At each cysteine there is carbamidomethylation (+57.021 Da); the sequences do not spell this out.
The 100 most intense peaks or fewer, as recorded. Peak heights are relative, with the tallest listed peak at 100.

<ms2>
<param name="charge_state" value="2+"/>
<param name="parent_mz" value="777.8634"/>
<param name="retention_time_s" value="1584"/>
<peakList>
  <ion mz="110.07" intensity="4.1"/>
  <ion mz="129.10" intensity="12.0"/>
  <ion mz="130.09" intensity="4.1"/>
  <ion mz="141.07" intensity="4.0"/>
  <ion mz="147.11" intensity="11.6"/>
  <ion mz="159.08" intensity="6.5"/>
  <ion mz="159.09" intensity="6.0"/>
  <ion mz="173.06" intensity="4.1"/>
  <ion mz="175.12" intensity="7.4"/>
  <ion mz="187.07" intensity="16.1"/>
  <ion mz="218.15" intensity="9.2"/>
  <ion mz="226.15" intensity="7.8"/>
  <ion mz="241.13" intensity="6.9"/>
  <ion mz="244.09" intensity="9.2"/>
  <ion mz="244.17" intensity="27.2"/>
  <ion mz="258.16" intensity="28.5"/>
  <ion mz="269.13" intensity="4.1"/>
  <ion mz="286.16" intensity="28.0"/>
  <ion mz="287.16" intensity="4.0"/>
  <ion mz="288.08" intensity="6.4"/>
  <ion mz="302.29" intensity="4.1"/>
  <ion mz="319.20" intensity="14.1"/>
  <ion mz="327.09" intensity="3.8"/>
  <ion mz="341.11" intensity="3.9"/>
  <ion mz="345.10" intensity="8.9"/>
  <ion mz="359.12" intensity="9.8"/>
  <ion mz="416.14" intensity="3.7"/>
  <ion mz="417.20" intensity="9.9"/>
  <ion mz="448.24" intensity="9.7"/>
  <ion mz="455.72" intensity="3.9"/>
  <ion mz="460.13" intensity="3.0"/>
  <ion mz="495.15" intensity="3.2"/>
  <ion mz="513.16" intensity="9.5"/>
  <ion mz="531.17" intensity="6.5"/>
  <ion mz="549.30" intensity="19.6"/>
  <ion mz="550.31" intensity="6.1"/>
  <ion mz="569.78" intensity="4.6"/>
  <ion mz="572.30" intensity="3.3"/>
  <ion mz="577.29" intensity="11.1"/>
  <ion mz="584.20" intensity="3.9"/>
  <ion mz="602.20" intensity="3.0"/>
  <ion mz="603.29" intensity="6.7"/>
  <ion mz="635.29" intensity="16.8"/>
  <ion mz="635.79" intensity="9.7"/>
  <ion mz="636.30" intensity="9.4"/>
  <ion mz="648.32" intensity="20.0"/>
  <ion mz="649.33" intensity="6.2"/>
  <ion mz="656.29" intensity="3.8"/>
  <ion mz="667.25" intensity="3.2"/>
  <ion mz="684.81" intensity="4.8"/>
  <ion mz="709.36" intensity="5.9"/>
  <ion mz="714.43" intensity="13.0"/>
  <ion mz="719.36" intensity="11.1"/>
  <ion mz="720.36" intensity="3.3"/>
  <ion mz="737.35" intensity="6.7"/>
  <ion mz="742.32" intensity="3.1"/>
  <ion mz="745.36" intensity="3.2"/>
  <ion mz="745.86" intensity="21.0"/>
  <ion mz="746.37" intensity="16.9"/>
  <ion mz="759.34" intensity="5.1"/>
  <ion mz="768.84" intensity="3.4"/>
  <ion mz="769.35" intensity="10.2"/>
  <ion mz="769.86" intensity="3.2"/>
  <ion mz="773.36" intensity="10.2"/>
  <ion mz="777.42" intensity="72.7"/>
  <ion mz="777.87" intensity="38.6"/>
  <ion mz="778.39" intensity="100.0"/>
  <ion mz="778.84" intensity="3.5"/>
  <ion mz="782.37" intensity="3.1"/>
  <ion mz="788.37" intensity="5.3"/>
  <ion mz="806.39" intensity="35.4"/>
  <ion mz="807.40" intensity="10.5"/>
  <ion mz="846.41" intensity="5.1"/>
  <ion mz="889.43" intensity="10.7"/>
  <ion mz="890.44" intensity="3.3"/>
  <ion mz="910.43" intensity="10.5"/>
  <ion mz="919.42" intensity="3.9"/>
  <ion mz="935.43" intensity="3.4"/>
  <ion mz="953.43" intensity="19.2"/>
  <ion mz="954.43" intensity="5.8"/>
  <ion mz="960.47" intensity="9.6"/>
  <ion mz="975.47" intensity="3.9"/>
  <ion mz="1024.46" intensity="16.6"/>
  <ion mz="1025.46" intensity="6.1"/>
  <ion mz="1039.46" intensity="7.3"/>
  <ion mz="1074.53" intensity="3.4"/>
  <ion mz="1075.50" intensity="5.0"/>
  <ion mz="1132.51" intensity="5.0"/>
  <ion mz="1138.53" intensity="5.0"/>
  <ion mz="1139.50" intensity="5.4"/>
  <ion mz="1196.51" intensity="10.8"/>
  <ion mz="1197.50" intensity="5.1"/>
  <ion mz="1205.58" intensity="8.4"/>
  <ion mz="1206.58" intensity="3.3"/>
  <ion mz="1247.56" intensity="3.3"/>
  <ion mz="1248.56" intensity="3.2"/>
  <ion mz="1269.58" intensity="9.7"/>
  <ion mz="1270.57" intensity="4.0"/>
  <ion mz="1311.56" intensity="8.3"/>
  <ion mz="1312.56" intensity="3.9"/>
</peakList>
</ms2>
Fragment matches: 147.11 = y1, 244.17 = y2, 773.36 = y7, 910.43 = y8, 455.72 = y8++, 1039.46 = y9, 1138.53 = y10, 569.78 = y10++, 1269.58 = y11, 635.29 = y11++, 286.16 = b2, 417.20 = b3, 782.37 = b6, 919.42 = b7, 1311.56 = b11, 656.29 = b11++, 129.10 = y1-H2O, 130.09 = y1-NH3, 226.15 = y2-H2O, 572.30 = y6-CH4SO, 975.47 = y9-CH4SO, 1074.53 = y10-CH4SO, 603.29 = y11-CH4SO++, 1247.56 = b11-CH4SO, 258.16 = a2, 745.86 = p-CH4SO++, 769.35 = p-NH3++, 777.87 = p++, 110.07 = immonium H, 159.09 = immonium W, 287.16 = b2 isotope, 635.79 = y11++ isotope, 746.37 = p-CH4SO++ isotope, 769.86 = p-NH3++ isotope, 1248.56 = b11-CH4SO isotope, 1312.56 = b11 isotope
Call: WVMVEHHSSAM[Oxidation]PK
Match probability: 0.99
PTMs: oxidation on M11
Formula: C68H103N19O19S2
Mass error: +0.2 ppm
Explained intensity: 35%
Backbone bonds with an ion: 8 of 12
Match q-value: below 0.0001

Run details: Organism: Ectocarpus siliculosus. Sample conditions: strain: Ec32; material: histones from isolated nuclei; extract: acid-extracted histones, SDS-PAGE gel band, protease digest. The protease used was trypsin. Note that the data were acquired on Q Exactive HF-X with HCD fragmentation.